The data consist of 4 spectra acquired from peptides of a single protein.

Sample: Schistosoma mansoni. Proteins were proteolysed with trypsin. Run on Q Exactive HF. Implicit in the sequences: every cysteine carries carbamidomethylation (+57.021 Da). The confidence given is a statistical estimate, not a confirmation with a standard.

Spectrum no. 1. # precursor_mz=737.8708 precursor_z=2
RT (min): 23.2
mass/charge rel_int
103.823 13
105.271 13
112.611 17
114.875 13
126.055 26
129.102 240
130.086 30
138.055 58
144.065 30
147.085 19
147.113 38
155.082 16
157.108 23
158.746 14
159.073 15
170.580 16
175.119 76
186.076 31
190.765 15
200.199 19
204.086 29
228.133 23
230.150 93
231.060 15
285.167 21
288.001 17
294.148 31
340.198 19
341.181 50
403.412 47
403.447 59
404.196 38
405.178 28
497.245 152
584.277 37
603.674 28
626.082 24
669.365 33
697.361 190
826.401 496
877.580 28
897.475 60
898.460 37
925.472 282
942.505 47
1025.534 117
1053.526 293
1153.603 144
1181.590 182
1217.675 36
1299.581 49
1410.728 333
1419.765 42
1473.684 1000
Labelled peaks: 129.10 = y(1)-H2O+; 130.09 = y(1)-NH3+; 147.11 = y(1)+; 230.15 = y(2)-CH4SO+; 285.17 = b(2)+; 294.15 = y(2)+; 404.20 = y(3)-H2O+; 405.18 = y(3)-NH3+; 497.25 = b(4)+; 584.28 = b(5)+; 669.37 = a(6)+; 697.36 = b(6)+; 826.40 = b(7)+; 897.48 = a(8)+; 925.47 = b(8)+; 1025.53 = a(9)+; 1053.53 = b(9)+; 1181.59 = b(10)+
Best match: RQPDSIEVQQM(ox)K
Estimated confidence: confident
Competing matches: none in contention

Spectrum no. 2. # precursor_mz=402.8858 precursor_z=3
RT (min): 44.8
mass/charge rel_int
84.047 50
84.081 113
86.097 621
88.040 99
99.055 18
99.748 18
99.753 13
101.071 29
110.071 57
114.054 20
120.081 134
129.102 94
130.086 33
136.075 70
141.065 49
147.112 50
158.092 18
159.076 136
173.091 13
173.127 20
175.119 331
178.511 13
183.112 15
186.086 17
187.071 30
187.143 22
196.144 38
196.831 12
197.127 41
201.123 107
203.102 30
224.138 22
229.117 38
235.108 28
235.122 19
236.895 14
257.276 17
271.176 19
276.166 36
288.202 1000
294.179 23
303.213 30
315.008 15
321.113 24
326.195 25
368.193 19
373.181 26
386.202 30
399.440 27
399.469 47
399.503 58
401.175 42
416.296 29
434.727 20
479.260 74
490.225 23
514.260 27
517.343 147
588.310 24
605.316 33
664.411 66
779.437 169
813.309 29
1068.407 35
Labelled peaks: 84.08 = Imm-K-NH3; 86.10 = Imm-L/I; 88.04 = a(1)+; 101.07 = Imm-Q; 120.08 = Imm-F; 158.09 = y(1)-NH3+; 159.08 = a(2)+; 175.12 = y(1)+; 187.07 = b(2)+; 303.21 = y(2)+; 416.30 = y(3)+; 517.34 = y(4)+; 664.41 = y(5)+; 779.44 = y(6)+
Best match: DAQLDFTLKR
Estimated confidence: confident
Competing matches: none in contention

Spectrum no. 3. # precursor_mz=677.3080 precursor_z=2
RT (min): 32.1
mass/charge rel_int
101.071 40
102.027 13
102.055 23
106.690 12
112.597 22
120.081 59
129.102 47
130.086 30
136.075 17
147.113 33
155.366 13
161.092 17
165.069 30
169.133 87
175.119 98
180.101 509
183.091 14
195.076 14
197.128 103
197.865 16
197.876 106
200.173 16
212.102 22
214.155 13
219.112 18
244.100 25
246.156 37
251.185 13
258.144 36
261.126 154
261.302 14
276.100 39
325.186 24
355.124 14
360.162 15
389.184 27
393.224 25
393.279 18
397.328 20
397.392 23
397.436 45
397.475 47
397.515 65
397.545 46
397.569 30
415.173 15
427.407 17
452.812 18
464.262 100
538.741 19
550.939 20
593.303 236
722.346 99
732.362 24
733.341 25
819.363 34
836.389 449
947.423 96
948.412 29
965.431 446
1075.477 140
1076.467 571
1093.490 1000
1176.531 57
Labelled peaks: 101.07 = Imm-Q; 102.06 = Imm-E; 120.08 = Imm-F; 175.12 = y(1)+; 197.13 = b(2)-CH4SO+; 219.11 = int(AF); 246.16 = y(2)+; 261.13 = b(2)+; 276.10 = int(M(ox)Q); 325.19 = b(3)-CH4SO+; 389.18 = b(3)+; 393.22 = y(3)+; 464.26 = y(4)+; 593.30 = y(5)+; 722.35 = y(6)+; 819.36 = y(7)-NH3+; 836.39 = y(7)+; 947.42 = y(8)-H2O+; 948.41 = y(8)-NH3+; 965.43 = y(8)+; 1075.48 = y(9)-H2O+; 1076.47 = y(9)-NH3+; 1093.49 = y(9)+; 1176.53 = y(10)-CH4SO+
Best match: LM(ox)QENEEAFAR
Estimated confidence: confident
Competing matches: none in contention

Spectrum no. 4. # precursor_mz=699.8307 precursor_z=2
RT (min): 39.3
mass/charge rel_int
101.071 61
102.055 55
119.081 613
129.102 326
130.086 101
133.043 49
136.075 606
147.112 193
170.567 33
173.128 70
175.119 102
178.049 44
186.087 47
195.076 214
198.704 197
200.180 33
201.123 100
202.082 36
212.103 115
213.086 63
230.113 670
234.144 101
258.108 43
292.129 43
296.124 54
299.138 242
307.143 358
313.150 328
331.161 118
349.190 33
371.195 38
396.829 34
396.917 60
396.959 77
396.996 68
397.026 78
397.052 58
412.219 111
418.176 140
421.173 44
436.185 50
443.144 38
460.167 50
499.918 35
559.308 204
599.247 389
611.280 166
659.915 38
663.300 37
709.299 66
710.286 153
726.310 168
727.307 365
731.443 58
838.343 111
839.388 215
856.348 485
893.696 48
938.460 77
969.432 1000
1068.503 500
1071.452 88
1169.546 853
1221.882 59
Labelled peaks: 101.07 = Imm-Q; 102.06 = Imm-E; 129.10 = y(1)-H2O+; 130.09 = y(1)-NH3+; 133.04 = Imm-C(cam); 136.08 = Imm-Y; 147.11 = y(1)+; 173.13 = int(TV-CO); 201.12 = int(TV); 212.10 = b(2)-H2O+; 213.09 = b(2)-NH3+; 230.11 = b(2)+; 258.11 = int(EQ); 292.13 = int(QY); 307.14 = y(2)+; 313.15 = b(3)-H2O+; 331.16 = b(3)+; 412.22 = b(4)-H2O+; 418.18 = y(3)-H2O+; 421.17 = int(EQY); 436.19 = y(3)+; 599.25 = y(4)+; 709.30 = y(5)-H2O+; 710.29 = y(5)-NH3+; 727.31 = y(5)+; 838.34 = y(6)-H2O+; 856.35 = y(6)+; 969.43 = y(7)+; 1068.50 = y(8)+; 1169.55 = y(9)+
Best match: TQTVLEQYECK
Estimated confidence: confident
Competing matches: none in contention
Looks chimeric with: NSEEVIDYTGDR, 2+, precursor 699.31. Ions: 175.12 = y(1)+; 202.08 = b(2)+; 460.17 = b(4)+; 611.28 = y(5)+; 839.39 = y(7)+; 938.46 = y(8)+

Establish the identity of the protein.
Putative merlin/moesin/ezrin/radixin (G4VND1).

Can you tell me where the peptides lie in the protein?
DAQLDFTLKR (13-22), RQPDSIEVQQMK (294-305), LMQENEEAFAR (342-352), TQTVLEQYECK (353-363).

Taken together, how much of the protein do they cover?
44 of the 543 residues, or 8%.